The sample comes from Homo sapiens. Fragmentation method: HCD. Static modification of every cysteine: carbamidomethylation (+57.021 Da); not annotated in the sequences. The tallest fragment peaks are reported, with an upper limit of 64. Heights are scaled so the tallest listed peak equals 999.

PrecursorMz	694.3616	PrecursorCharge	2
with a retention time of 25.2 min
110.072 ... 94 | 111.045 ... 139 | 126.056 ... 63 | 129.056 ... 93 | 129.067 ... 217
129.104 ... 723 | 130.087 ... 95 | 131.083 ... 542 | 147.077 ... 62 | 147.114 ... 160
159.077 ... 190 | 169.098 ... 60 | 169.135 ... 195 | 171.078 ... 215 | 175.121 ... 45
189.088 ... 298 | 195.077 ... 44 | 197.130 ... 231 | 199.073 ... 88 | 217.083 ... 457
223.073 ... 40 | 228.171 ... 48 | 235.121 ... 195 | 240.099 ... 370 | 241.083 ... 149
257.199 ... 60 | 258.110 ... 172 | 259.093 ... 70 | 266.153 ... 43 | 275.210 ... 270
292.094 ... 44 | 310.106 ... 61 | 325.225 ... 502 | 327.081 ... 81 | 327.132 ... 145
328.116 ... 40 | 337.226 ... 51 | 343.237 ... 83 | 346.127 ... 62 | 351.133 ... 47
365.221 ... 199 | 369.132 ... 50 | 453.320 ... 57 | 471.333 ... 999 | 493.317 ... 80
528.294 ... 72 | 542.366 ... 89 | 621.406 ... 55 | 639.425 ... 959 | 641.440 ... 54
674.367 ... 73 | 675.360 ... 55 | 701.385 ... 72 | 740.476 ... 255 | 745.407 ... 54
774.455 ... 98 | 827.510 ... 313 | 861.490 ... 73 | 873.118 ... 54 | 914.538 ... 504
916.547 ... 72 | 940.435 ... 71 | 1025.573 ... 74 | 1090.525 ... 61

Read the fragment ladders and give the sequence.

The precursor ion (m/z 694.3616, charge 2+) has a neutral mass of 1386.709 Da.

Take water plus a proton (19.018) as the start and read the y series from the C-terminus:
y1 147.114: +128.096 = K
y2 275.210: +128.096 = K
y4 471.333: +196.123 = a gap (could be P + V, in either order)
y5 542.366: +71.033 = A
y6 639.425: +97.059 = P
y7 740.476: +101.051 = T
y8 827.510: +87.034 = S
y9 914.538: +87.028 = S
Step from the last y ion to MH+: 473.18 = an unassigned stretch

We read the b series from the N-terminus, starting from a proton (1.007):
b2 217.083: +216.076 = a gap (could be D + T, or E + S, in either order)
b3 346.127: +129.044 = E

Joining the ladders at b 346.127 and y 914.538: 128.06 = Q

From these steps alone: [216.076 Da]EQSSTPA[196.123 Da]KK.

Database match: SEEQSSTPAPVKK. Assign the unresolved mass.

SE weighs 216.075, for the gap of 216.076.
PV weighs 196.121, for the gap of 196.123.
Total: 1386.699 Da calculated, 1386.709 Da from the precursor.

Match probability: 0.99
Peak identities: {"129.104": "y1-H2O", "130.087": "y1-NH3", "147.114": "y1", "169.098": "int. PA", "169.135": "int. PV-CO", "189.088": "a2", "197.130": "int. PV", "199.073": "b2-H2O", "217.083": "b2", "228.171": "int. VK", "240.099": "int. EQ-H2O", "241.083": "int. EE-H2O", "257.199": "y2-H2O", "258.110": "int. EQ", "259.093": "int. EE", "266.153": "int. PAP", "275.210": "y2", "325.225": "int. PVK", "328.116": "b3-H2O", "346.127": "b3", "365.221": "int. PAPV", "453.320": "y4-H2O", "471.333": "y4", "493.317": "int. PAPVK", "542.366": "y5", "639.425": "y6", "740.476": "y7", "827.510": "y8", "914.538": "y9", "1025.573": "y10-NH3"}